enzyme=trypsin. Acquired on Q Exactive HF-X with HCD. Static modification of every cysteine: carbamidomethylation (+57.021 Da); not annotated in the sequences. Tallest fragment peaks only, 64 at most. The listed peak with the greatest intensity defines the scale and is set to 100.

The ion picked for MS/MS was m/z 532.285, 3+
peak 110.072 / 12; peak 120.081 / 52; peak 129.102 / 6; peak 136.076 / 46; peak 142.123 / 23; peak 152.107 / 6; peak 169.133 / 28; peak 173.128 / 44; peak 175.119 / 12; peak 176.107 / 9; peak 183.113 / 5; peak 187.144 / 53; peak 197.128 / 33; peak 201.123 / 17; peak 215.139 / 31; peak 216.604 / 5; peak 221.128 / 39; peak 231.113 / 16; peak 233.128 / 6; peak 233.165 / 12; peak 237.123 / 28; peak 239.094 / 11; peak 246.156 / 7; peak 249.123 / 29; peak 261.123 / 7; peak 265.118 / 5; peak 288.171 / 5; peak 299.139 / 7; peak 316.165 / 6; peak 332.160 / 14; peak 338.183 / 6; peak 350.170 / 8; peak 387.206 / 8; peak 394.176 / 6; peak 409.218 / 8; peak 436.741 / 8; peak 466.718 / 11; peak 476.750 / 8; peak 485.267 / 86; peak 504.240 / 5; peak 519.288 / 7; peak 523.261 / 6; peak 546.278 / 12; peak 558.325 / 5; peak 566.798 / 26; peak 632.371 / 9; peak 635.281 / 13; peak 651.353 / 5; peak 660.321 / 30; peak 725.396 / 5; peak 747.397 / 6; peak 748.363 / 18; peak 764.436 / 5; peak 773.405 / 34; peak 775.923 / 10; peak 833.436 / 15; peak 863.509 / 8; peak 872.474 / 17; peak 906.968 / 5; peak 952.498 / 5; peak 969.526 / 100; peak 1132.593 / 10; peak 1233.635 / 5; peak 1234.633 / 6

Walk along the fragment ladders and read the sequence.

With m/z 532.285 and charge 3+, the precursor has a neutral mass of 1593.833 Da.

From the C-terminus, the y series, with water plus one proton (19.018) as its origin:
y1 175.119: +156.101 = R
y2 338.183: +163.064 = Y
y3 409.218: +71.035 = A
y4 546.278: +137.060 = H
y5 660.321: +114.043 = N
y6 773.405: +113.084 = L/I
y7 872.474: +99.069 = V
y8 969.526: +97.052 = P
y9 1132.593: +163.067 = Y
y10 1233.635: +101.042 = T
The gap from the last y ion to the whole peptide (MH+) is 361.21, which corresponds to a gap (residues unknown)

Partial sequence: (361.21 Da)TYPVLNHAYR. Any L could be I.

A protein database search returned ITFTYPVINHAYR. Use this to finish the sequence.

361.21 = ITF (calculated 361.200)
Its calculated mass is 1593.830 Da, and the precursor gives 1593.833.

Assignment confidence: 99%
Marked peaks: 110.072 -> Imm-H; 120.081 -> Imm-F; 136.076 -> Imm-Y; 175.119 -> y1+; 187.144 -> a2+; 197.128 -> b2-H2O+; 215.139 -> b2+; 221.128 -> int. TF-CO; 231.113 -> int. TF-H2O; 233.128 -> int. YP-CO; 237.123 -> int. TY-CO; 249.123 -> int. TF; 261.123 -> int. YP; 265.118 -> int. TY; 332.160 -> int. TFT-H2O; 338.183 -> y2+; 350.170 -> int. TFT; 387.206 -> y6++; 409.218 -> y3+; 436.741 -> y7++; 476.750 -> y8-NH3++; 485.267 -> y8++; 546.278 -> y4+; 566.798 -> y9++; 660.321 -> y5+; 773.405 -> y6+; 872.474 -> y7+; 952.498 -> y8-NH3+; 969.526 -> y8+; 1132.593 -> y9+; 1233.635 -> y10+; 1234.633 -> y10+ isotope